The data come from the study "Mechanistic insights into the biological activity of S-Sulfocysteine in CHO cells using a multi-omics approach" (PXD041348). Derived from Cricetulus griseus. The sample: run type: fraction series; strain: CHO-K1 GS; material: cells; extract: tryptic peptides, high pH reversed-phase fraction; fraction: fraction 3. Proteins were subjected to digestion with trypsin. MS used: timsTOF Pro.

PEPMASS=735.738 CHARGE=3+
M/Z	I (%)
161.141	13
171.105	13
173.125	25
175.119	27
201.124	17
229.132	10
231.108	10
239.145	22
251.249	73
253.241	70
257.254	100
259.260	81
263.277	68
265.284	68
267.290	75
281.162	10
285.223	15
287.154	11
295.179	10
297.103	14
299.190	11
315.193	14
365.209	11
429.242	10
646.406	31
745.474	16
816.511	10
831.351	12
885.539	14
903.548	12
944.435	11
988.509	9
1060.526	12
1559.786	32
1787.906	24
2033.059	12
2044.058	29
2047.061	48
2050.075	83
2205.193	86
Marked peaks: y1 +R (175.119); y8 (1060.526); y13 (1559.786); y15 +LD (1787.906); b3 +[+304.2071]-ILD (646.406); b4 +V (745.474); b5 +A (816.511); b6 +S (903.548); y6-17 (831.351); y7-17 (944.435); b6-18 (885.539); prec (2205.193)
Match: [+304.2071]-ILDVASLEVLNEC[+57.0215]NRR (confidence 0.90)
Modified residues: a TMTpro tag on the N-terminus and carbamidomethylation on C13
Chemical formula: C87[13C]7H162N26[15N]2O30S
Calculated monoisotopic mass: 2204.1908 Da
Share of listed intensity explained: 23%
Backbone bonds with an ion: 7 of 15
Measured neutral mass: 2204.192 Da